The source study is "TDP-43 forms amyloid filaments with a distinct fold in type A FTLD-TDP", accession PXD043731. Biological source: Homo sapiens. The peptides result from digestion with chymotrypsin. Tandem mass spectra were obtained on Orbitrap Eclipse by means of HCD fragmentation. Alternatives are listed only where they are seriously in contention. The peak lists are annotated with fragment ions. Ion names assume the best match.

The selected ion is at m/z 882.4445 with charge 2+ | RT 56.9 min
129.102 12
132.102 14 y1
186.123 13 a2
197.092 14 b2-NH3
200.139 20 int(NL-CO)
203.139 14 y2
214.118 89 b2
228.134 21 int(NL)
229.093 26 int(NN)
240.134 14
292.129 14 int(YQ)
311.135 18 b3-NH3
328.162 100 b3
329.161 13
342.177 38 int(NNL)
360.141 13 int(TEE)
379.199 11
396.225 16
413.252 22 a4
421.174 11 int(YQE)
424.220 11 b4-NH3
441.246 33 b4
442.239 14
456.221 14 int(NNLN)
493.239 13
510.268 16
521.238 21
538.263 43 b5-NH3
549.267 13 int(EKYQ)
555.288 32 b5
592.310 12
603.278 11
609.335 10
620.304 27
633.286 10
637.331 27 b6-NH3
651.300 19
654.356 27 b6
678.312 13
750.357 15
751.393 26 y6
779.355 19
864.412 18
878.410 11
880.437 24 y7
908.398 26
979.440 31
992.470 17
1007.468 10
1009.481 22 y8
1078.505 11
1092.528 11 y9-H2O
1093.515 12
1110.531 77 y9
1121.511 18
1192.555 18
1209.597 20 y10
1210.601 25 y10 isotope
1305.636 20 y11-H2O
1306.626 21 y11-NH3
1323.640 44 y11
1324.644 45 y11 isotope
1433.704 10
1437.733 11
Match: VNNLNVTEEKYQEAL
Probability: 99%
Not ruled out: -
PTMs: none
Calculated monoisotopic mass: 1762.8737 Da
Precursor error: +0.4 ppm
Backbone bonds with an ion: 10 of 14
From protein: Superoxide dismutase [Mn], mitochondrial (SOD2, P04179)
Location: 59-73
Order not fixed by the main ion series: V1-N2, K10-E13